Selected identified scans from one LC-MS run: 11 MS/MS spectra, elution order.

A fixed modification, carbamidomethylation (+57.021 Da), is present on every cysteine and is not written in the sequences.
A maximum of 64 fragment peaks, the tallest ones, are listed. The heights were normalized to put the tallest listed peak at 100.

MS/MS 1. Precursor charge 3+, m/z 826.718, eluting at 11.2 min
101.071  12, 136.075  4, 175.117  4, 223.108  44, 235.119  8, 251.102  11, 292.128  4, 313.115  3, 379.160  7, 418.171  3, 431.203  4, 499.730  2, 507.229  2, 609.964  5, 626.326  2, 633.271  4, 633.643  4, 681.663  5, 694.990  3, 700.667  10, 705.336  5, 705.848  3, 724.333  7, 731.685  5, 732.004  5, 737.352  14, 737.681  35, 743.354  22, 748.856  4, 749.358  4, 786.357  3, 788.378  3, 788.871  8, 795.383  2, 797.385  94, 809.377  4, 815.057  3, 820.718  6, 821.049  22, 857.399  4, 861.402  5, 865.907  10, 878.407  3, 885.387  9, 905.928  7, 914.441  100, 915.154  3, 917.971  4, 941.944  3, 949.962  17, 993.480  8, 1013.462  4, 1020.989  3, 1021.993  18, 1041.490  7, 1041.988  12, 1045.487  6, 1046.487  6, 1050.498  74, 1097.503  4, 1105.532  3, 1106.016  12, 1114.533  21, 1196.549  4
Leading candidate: SYQGGSAPHPSGRPTHHGYSQNR
Confidence: 0.99
Mods: none | Molecular formula: C104H152N38O34 | Intensity explained: 83%
What each peak is: 101.071 (Imm-Q) | 136.075 (Imm-Y) | 175.117 (y1) | 223.108 (a2) | 235.119 (int(PH)) | 251.102 (b2) | 292.128 (int(YQ)) | 379.160 (b3) | 418.171 (b4-18) | 431.203 (y7^2+) | 499.730 (y8^2+) | 633.271 (b7-18) | 700.667 (y20^3+) | 705.336 (y12^2+) | 724.333 (y6) | 743.354 (y21^3+) | 748.856 (y13^2+) | 749.358 (y13^2+ isotope) | 788.378 (y14-18^2+) | 788.871 (y14-17^2+) | 797.385 (y14^2+) | 809.377 (b16^2+) | 820.718 (precursor-18^3+) | 821.049 (precursor-17^3+) | 857.399 (y15-17^2+) | 861.402 (y7) | 865.907 (y15^2+) | 885.387 (b9) | 905.928 (y16-17^2+) | 914.441 (y16^2+) | 949.962 (y17^2+) | 993.480 (y18^2+) | 1013.462 (y19-17^2+) | 1021.993 (y19^2+) | 1041.490 (y20-18^2+) | 1041.988 (y20-17^2+) | 1050.498 (y20^2+) | 1105.532 (y21-18^2+) | 1106.016 (y21-17^2+) | 1114.533 (y21^2+) | 1196.549 (y10)

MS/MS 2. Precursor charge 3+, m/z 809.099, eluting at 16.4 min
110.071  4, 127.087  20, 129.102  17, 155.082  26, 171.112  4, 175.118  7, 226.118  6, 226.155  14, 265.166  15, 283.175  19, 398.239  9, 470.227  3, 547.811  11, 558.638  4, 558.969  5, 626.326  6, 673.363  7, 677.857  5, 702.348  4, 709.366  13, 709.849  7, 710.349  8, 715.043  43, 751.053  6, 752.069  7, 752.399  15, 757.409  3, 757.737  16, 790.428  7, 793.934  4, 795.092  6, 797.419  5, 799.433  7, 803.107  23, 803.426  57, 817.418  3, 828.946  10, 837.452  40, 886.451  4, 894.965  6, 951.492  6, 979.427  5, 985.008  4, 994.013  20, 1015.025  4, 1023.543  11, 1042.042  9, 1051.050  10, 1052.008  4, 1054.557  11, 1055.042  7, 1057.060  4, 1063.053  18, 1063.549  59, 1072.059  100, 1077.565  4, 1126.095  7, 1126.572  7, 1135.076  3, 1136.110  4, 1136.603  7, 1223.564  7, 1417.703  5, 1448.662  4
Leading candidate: GPKPGSLDSHAAGRPPARPSVSQR
Confidence: 0.90
Mods: none | Molecular formula: C102H169N37O32 | Intensity explained: 71%
What each peak is: 110.071 (Imm-H) | 127.087 (a2) | 155.082 (b2) | 175.118 (y1) | 226.155 (int(PK)) | 265.166 (b3-18) | 283.175 (b3) | 470.227 (int(PGSLD)) | 547.811 (y10^2+) | 673.363 (y6) | 715.043 (y21^3+) | 752.399 (b8) | 757.737 (y22^3+) | 793.934 (y15^2+) | 803.107 (precursor-18^3+) | 803.426 (precursor-17^3+) | 828.946 (y16-17^2+) | 837.452 (y16^2+) | 886.451 (y17-17^2+) | 894.965 (y17^2+) | 951.492 (y18^2+) | 1015.025 (y20-17^2+) | 1023.543 (y20^2+) | 1063.053 (y21-18^2+) | 1063.549 (y21-17^2+) | 1072.059 (y21^2+) | 1077.565 (y10-17) | 1126.095 (b23^2+) | 1136.110 (y22^2+) | 1136.603 (y22^2+ isotope)

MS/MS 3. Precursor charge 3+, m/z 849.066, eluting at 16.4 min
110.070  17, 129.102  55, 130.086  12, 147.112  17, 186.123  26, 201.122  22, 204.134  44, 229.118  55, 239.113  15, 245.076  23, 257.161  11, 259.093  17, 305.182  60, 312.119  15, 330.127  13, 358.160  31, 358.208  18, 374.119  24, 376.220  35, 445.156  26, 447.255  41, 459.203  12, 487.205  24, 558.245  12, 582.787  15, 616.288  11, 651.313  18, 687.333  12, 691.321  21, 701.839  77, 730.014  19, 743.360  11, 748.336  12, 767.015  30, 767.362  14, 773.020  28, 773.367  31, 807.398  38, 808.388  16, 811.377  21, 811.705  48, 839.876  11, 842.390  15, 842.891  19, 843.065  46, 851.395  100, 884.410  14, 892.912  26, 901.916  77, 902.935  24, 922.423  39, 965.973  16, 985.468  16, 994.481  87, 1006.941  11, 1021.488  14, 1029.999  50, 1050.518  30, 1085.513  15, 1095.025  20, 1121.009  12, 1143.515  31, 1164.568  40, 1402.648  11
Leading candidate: LDEEAGKTPSDTHNKDCSIAATGK
Confidence: 0.99
Mods: only the fixed ones | Molecular formula: C103H169N31O42S | Intensity explained: 83%
What each peak is: 110.070 (Imm-H) | 129.102 (y1-18) | 130.086 (y1-17) | 147.112 (y1) | 186.123 (y2-18) | 201.122 (a2) | 204.134 (y2) | 229.118 (b2) | 239.113 (int(TH)) | 245.076 (int(DE)) | 257.161 (int(AGK)) | 259.093 (int(EE)) | 305.182 (y3) | 312.119 (int(EEA-18)) | 330.127 (int(EEA)) | 358.160 (b3) | 358.208 (y4-18) | 374.119 (int(DEE)) | 376.220 (y4) | 445.156 (int(DEEA)) | 447.255 (y5) | 487.205 (b4) | 558.245 (b5) | 582.787 (y11^2+) | 651.313 (y12^2+) | 691.321 (b13^2+) | 701.839 (y13^2+) | 730.014 (y21^3+) | 743.360 (b7) | 748.336 (b14^2+) | 807.398 (y8) | 842.390 (y16-18^2+) | 842.891 (y16-17^2+) | 843.065 (precursor-18^3+) | 851.395 (y16^2+) | 892.912 (y17-18^2+) | 901.916 (y17^2+) | 922.423 (y9) | 965.973 (y18^2+) | 985.468 (y19-18^2+) | 994.481 (y19^2+) | 1021.488 (y20-17^2+) | 1029.999 (y20^2+) | 1050.518 (y10) | 1085.513 (y21-18^2+) | 1121.009 (b21^2+) | 1143.515 (b11) | 1164.568 (y11) | 1402.648 (y13)

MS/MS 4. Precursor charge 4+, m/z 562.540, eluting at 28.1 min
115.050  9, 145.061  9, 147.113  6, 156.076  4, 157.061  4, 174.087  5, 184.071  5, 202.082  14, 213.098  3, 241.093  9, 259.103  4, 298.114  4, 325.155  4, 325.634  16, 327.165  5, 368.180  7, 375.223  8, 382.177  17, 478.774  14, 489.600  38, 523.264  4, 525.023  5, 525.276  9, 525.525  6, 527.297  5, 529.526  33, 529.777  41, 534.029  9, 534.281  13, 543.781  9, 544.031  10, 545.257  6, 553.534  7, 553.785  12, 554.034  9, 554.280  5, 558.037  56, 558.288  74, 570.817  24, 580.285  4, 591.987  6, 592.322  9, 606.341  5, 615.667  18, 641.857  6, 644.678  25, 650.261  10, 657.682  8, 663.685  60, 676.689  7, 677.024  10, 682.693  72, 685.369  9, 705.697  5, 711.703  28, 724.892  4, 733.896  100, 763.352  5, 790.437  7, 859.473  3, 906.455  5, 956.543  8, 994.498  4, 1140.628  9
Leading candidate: GGSGGSAGHLPSAAPSPQKLDLDK
Confidence: 0.99
Mods: none | Molecular formula: C95H155N29O34 | Intensity explained: 77%
What each peak is: 115.050 (b2) | 145.061 (int(GS)) | 147.113 (y1) | 174.087 (a3) | 184.071 (b3-18) | 202.082 (b3) | 241.093 (b4-18) | 259.103 (b4) | 298.114 (b5-18) | 325.634 (b9-18^2+) | 327.165 (int(PSAA)) | 375.223 (y3) | 382.177 (b10-18^2+) | 478.774 (y8^2+) | 489.600 (y14^3+) | 527.297 (y15^3+) | 534.029 (y22^4+) | 534.281 (y22^4+ isotope) | 545.257 (b14-18^2+) | 558.037 (precursor-18^4+) | 558.288 (precursor-17^4+) | 570.817 (y10^2+) | 591.987 (y17^3+) | 592.322 (y17^3+ isotope) | 606.341 (y11^2+) | 615.667 (y18^3+) | 641.857 (y12^2+) | 644.678 (y19^3+) | 650.261 (b9-18) | 663.685 (y20^3+) | 682.693 (y21^3+) | 685.369 (y13^2+) | 711.703 (y22^3+) | 724.892 (y14-18^2+) | 733.896 (y14^2+) | 763.352 (b10-18) | 790.437 (y15^2+) | 956.543 (y8) | 1140.628 (y10)

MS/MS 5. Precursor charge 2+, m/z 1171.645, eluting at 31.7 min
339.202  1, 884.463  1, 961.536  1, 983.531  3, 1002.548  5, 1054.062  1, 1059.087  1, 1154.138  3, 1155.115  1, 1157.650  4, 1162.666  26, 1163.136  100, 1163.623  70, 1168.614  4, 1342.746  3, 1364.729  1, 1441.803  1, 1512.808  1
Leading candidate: QPIPVASHAVGQPVSTGGQTLVAK
Confidence: 0.90
Mods: none | Molecular formula: C103H172N30O32 | Intensity explained: 56%
What each peak is: 339.202 (b3) | 884.463 (b9-17) | 961.536 (y10) | 983.531 (b10-17) | 1002.548 (y21^2+) | 1054.062 (b22-18^2+) | 1059.087 (y22^2+) | 1157.650 (y12) | 1163.136 (precursor-17^2+) | 1168.614 (b12-17) | 1342.746 (y14) | 1364.729 (b14-17) | 1441.803 (y15)

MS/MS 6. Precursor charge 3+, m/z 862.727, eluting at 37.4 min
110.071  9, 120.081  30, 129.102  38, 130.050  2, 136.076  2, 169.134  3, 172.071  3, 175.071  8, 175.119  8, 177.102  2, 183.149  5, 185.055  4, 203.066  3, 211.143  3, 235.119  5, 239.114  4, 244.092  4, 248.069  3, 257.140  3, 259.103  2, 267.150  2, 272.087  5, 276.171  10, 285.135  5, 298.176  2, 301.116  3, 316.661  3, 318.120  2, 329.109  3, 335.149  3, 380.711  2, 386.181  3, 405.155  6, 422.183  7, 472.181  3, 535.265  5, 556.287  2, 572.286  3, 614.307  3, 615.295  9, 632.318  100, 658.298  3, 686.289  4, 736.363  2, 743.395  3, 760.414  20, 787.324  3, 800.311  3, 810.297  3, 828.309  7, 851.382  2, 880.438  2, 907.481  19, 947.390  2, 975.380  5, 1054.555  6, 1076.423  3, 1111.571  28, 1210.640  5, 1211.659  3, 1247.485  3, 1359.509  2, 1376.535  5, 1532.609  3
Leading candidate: DSSGNETHFTGNEVGFFKPISCR
Confidence: 0.99
Mods: only the fixed ones | Molecular formula: C111H164N32O38S | Intensity explained: 82%
What each peak is: 110.071 (Imm-H) | 120.081 (Imm-F) | 172.071 (int(GN)) | 175.071 (a2) | 175.119 (y1) | 183.149 (int(PI-28)) | 185.055 (b2-18) | 203.066 (b2) | 211.143 (int(PI)) | 239.114 (int(TH)) | 244.092 (int(NE)) | 248.069 (int(SC)) | 257.140 (int(HF-28)) | 259.103 (int(SGN)) | 272.087 (b3-18) | 276.171 (int(FK)) | 285.135 (int(HF)) | 298.176 (int(PIS)) | 301.116 (int(GNE)) | 316.661 (y5^2+) | 318.120 (y2-17) | 329.109 (b4-18) | 335.149 (y2) | 380.711 (y6^2+) | 386.181 (int(THF)) | 405.155 (y3-17) | 422.183 (y3) | 535.265 (y4) | 556.287 (y9^2+) | 614.307 (y5-18) | 615.295 (y5-17) | 632.318 (y5) | 760.414 (y6) | 800.311 (a8) | 810.297 (b8-18) | 828.309 (b8) | 907.481 (y7) | 947.390 (a9) | 975.380 (b9) | 1054.555 (y8) | 1076.423 (b10) | 1111.571 (y9) | 1210.640 (y10) | 1247.485 (b12) | 1359.509 (b13-17) | 1376.535 (b13) | 1532.609 (b15)

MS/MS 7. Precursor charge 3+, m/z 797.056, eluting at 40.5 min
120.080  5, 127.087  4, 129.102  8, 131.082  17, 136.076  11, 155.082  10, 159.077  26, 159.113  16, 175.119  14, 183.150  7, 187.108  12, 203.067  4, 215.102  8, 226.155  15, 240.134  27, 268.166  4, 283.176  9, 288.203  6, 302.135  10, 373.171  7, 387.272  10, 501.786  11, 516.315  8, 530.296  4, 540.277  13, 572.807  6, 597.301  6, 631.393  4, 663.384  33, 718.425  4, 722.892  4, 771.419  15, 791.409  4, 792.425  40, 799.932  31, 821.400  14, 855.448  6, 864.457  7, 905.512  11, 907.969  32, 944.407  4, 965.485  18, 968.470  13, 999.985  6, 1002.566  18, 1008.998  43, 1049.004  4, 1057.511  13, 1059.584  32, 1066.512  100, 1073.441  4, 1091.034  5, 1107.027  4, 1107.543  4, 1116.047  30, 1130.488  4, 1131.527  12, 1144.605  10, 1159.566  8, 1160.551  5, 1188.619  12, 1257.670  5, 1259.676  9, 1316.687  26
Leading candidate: ASVDSDSEGPKGAEGPIEFEVLR
Confidence: 0.99
Mods: none | Molecular formula: C102H161N27O39 | Intensity explained: 84%
What each peak is: 120.080 (Imm-F) | 127.087 (int(GP-28)) | 131.082 (a2) | 155.082 (int(GP)) | 159.077 (b2) | 159.113 (int(SV-28)) | 175.119 (y1) | 187.108 (int(SV)) | 203.067 (int(DS)) | 215.102 (int(VD)) | 226.155 (int(PK)) | 240.134 (b3-18) | 268.166 (int(GPI)) | 283.176 (int(GPK)) | 288.203 (y2) | 302.135 (int(SVD)) | 373.171 (b4) | 387.272 (y3) | 501.786 (y8^2+) | 516.315 (y4) | 530.296 (y9^2+) | 540.277 (int(PKGAEG)) | 663.384 (y5) | 722.892 (y13^2+) | 771.419 (y14^2+) | 792.425 (y6) | 799.932 (y15^2+) | 855.448 (y16-18^2+) | 864.457 (y16^2+) | 905.512 (y7) | 907.969 (y17^2+) | 965.485 (y18^2+) | 999.985 (y19-18^2+) | 1002.566 (y8) | 1008.998 (y19^2+) | 1057.511 (y20-18^2+) | 1059.584 (y9) | 1066.512 (y20^2+) | 1107.543 (y21-17^2+) | 1116.047 (y21^2+) | 1130.488 (b12) | 1159.566 (y22^2+) | 1188.619 (y10) | 1316.687 (y12)

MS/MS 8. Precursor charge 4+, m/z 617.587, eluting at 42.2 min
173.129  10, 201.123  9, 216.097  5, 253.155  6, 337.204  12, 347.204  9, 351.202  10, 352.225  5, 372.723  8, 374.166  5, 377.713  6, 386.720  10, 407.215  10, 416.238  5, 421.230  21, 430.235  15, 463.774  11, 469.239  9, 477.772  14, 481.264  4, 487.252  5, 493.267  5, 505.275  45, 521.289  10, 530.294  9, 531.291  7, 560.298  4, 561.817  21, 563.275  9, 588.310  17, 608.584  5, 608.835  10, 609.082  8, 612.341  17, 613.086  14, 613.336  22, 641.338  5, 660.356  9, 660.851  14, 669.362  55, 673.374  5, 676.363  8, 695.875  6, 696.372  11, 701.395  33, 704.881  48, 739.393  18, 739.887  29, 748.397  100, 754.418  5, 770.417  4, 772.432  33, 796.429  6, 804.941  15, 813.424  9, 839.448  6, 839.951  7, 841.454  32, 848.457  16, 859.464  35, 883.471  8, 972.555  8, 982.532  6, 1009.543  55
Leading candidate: SRSLSGLASLSANTLPVHITDATR
Confidence: 0.99
Mods: none | Molecular formula: C104H179N33O36 | Intensity explained: 87%
What each peak is: 173.129 (int(SL-28)) | 201.123 (int(SL)) | 216.097 (int(NT)) | 347.204 (y3) | 351.202 (b7^2+) | 374.166 (int(SANT)) | 377.713 (b8-18^2+) | 386.720 (b8^2+) | 407.215 (y7^2+) | 421.230 (b9-18^2+) | 430.235 (b9^2+) | 477.772 (b10-18^2+) | 505.275 (y9^2+) | 521.289 (b11-18^2+) | 530.294 (b11^2+) | 531.291 (b5) | 561.817 (y10^2+) | 563.275 (y5) | 588.310 (b6) | 612.341 (y11^2+) | 613.086 (precursor-18^4+) | 613.336 (precursor-17^4+) | 660.356 (y12-18^2+) | 660.851 (y12-17^2+) | 669.362 (y12^2+) | 676.363 (y6) | 695.875 (y13-18^2+) | 696.372 (y13-17^2+) | 701.395 (b7) | 704.881 (y13^2+) | 739.393 (y14-18^2+) | 739.887 (y14-17^2+) | 748.397 (y14^2+) | 754.418 (b8-18) | 772.432 (b8) | 796.429 (y15-17^2+) | 804.941 (y15^2+) | 813.424 (y7) | 839.448 (y16-18^2+) | 839.951 (y16-18^2+ isotope) | 841.454 (b9-18) | 848.457 (y16^2+) | 859.464 (b9) | 972.555 (b10) | 1009.543 (y9)

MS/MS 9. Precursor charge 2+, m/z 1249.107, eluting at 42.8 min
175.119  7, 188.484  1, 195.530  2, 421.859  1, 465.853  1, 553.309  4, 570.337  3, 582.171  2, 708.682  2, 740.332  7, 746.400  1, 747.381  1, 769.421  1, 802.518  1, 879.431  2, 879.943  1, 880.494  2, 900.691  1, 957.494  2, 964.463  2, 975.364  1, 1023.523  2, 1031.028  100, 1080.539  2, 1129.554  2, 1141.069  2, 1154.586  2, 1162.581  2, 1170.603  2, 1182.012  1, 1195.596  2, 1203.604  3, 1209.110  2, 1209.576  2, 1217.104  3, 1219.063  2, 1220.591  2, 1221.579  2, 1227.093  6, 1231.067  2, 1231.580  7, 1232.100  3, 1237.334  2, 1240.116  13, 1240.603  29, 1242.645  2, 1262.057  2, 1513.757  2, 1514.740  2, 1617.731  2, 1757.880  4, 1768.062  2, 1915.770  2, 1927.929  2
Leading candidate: GTYDFRPFPACSFAPAAAPQAVR
Confidence: 0.90
Mods: only the fixed ones | Molecular formula: C114H165N31O31S | Intensity explained: 69%
What each peak is: 175.119 (y1) | 553.309 (y5-17) | 570.337 (y5) | 740.332 (b6) | 879.431 (y17^2+) | 880.494 (y9) | 957.494 (y18^2+) | 1031.028 (y19^2+) | 1220.591 (y22^2+) | 1240.116 (precursor-18^2+) | 1240.603 (precursor-17^2+) | 1513.757 (y15) | 1617.731 (b14) | 1757.880 (y17)

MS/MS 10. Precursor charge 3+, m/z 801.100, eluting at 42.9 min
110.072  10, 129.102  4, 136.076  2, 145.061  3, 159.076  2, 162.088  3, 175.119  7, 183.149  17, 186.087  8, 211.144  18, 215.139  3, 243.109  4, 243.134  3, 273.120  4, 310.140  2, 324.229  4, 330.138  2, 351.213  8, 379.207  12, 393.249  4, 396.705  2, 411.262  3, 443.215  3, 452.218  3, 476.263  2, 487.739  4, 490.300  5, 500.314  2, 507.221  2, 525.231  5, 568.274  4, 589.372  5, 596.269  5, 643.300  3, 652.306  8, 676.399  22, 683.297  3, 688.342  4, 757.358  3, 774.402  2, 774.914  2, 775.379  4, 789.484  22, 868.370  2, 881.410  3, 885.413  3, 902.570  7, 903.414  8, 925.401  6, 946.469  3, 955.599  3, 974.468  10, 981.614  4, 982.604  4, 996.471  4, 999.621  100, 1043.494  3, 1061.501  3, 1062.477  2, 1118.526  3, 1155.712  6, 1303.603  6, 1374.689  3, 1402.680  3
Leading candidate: AGLHPPDSQASGQGVPLISVTTLR
Confidence: 0.99
Mods: none | Molecular formula: C104H173N31O34 | Intensity explained: 85%
What each peak is: 110.072 (Imm-H) | 145.061 (int(SG)) | 159.076 (int(AS)) | 175.119 (y1) | 183.149 (int(PL-28)) | 186.087 (int(GQ)) | 211.144 (int(PL)) | 215.139 (int(TL)) | 243.109 (int(GQG)) | 273.120 (int(SGQ)) | 310.140 (int(PPD)) | 324.229 (int(PLI)) | 330.138 (int(SGQG)) | 351.213 (a4) | 379.207 (b4) | 411.262 (int(PLIS)) | 443.215 (b9-18^2+) | 452.218 (b9^2+) | 476.263 (b5) | 487.739 (b10^2+) | 490.300 (y4) | 500.314 (y9^2+) | 525.231 (int(PPDSQ)) | 589.372 (y5) | 596.269 (int(PPDSQA)) | 643.300 (b14-18^2+) | 652.306 (b14^2+) | 676.399 (y6) | 688.342 (b7) | 757.358 (b8-18) | 775.379 (b8) | 789.484 (y7) | 885.413 (b9-18) | 902.570 (y8) | 946.469 (a10) | 974.468 (b10) | 981.614 (y9-18) | 982.604 (y9-17) | 999.621 (y9) | 1043.494 (b11-18) | 1061.501 (b11) | 1118.526 (b12) | 1155.712 (y11) | 1303.603 (b14) | 1402.680 (b15)

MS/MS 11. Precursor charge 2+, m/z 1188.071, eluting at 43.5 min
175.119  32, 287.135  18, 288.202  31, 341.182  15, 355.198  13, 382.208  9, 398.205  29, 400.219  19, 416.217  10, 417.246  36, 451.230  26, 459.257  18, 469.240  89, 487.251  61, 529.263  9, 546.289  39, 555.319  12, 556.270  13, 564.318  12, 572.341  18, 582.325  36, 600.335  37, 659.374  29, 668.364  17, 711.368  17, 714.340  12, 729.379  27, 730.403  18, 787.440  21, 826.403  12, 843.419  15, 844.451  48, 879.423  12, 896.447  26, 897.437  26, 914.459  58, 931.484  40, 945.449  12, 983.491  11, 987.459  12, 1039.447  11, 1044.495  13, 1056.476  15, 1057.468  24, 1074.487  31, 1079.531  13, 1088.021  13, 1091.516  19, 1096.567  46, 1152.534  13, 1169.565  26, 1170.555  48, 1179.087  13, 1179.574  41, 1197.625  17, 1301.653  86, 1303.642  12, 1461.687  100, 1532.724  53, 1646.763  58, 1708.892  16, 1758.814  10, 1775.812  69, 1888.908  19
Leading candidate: SLSAGAIENACLPCSGGALEELR
Confidence: 0.99
Mods: only the fixed ones | Molecular formula: C97H163N29O36S2 | Intensity explained: 80%
What each peak is: 175.119 (y1) | 287.135 (int(SAGA)) | 288.202 (y2) | 341.182 (b4-18) | 398.205 (b5-18) | 400.219 (y3-17) | 416.217 (b5) | 417.246 (y3) | 459.257 (a6) | 469.240 (b6-18) | 487.251 (b6) | 529.263 (y4-17) | 546.289 (y4) | 572.341 (a7) | 582.325 (b7-18) | 600.335 (b7) | 659.374 (y5) | 711.368 (b8-18) | 729.379 (b8) | 730.403 (y6) | 787.440 (y7) | 826.403 (b9-17) | 843.419 (b9) | 844.451 (y8) | 896.447 (b10-18) | 897.437 (b10-17) | 914.459 (b10) | 931.484 (y9) | 1044.495 (y20^2+) | 1056.476 (b11-18) | 1057.468 (b11-17) | 1074.487 (b11) | 1088.021 (y21^2+) | 1091.516 (y10) | 1169.565 (b12-18) | 1170.555 (b12-17) | 1301.653 (y12) | 1461.687 (y13) | 1532.724 (y14) | 1646.763 (y15) | 1775.812 (y16) | 1888.908 (y17)

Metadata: Sample details: run type: standard. Fragmentation used: HCD. Sample: chemically synthesised peptides.